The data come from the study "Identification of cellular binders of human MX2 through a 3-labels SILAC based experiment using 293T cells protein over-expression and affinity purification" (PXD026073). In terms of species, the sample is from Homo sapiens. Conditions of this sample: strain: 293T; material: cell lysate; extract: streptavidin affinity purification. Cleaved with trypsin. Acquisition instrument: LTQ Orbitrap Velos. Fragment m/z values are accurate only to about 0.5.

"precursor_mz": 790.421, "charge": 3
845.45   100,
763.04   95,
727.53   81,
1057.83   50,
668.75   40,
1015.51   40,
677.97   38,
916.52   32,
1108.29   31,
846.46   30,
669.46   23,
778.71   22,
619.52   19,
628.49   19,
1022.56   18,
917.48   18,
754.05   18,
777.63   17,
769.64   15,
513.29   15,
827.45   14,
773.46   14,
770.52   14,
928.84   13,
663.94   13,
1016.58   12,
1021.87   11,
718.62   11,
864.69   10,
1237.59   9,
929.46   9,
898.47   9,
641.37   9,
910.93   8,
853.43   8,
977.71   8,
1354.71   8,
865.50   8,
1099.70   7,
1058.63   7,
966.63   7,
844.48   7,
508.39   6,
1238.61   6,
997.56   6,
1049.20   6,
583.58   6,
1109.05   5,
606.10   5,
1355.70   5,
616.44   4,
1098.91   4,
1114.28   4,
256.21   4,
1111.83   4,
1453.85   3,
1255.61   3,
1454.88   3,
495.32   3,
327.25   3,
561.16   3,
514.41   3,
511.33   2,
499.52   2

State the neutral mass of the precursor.
2368.241 Da, obtained as 3 × (m/z − 1.00728).

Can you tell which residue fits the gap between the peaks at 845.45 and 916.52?
Delta = 71.07; match: alanine (A) (residue mass 71.04).

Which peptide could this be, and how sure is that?
GVQYLNEIK[Label:13C(6)15N(2)]DSVVAGFQWATK[Label:13C(6)15N(2)] (0.99)

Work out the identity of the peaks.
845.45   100 y7,
763.04   95 b14²⁺,
727.53   81 b13²⁺,
1057.83   50 b19²⁺,
668.75   40 ?,
1015.51   40 y9,
677.97   38 b12²⁺,
916.52   32 y8,
1108.29   31 b20²⁺,
846.46   30 y7 13C,
669.46   23 ?,
778.71   22 ?,
619.52   19 b11-H2O²⁺,
628.49   19 b11²⁺,
1022.56   18 ?,
917.48   18 ?,
754.05   18 b14-H2O²⁺,
777.63   17 ?,
769.64   15 ?,
513.29   15 y4,
827.45   14 y7-H2O,
773.46   14 ?,
770.52   14 ?,
928.84   13 b17²⁺,
663.94   13 ?,
1016.58   12 y9 13C,
1021.87   11 b18²⁺,
718.62   11 b13-H2O²⁺ or y13-NH3²⁺,
864.69   10 ?,
1237.59   9 b11-H2O,
929.46   9 ?,
898.47   9 y8-H2O,
641.37   9 y5,
910.93   8 ?,
853.43   8 ?,
977.71   8 ?,
1354.71   8 b12,
865.50   8 ?,
1099.70   7 ?,
1058.63   7 ?,
966.63   7 ?,
844.48   7 ?,
508.39   6 y9²⁺,
1238.61   6 ?,
997.56   6 y9-H2O,
1049.20   6 ?,
583.58   6 ?,
1109.05   5 ?,
606.10   5 ?,
1355.70   5 b12 13C,
616.44   4 ?,
1098.91   4 ?,
1114.28   4 ?,
256.21   4 y2,
1111.83   4 ?,
1453.85   3 b13,
1255.61   3 b11,
1454.88   3 b13 13C,
495.32   3 y4-H2O,
327.25   3 y3,
561.16   3 b5,
514.41   3 y4 13C,
511.33   2 ?,
499.52   2 ?

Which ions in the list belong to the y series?
y2, y3, y4, y5, y7, y8 and y9.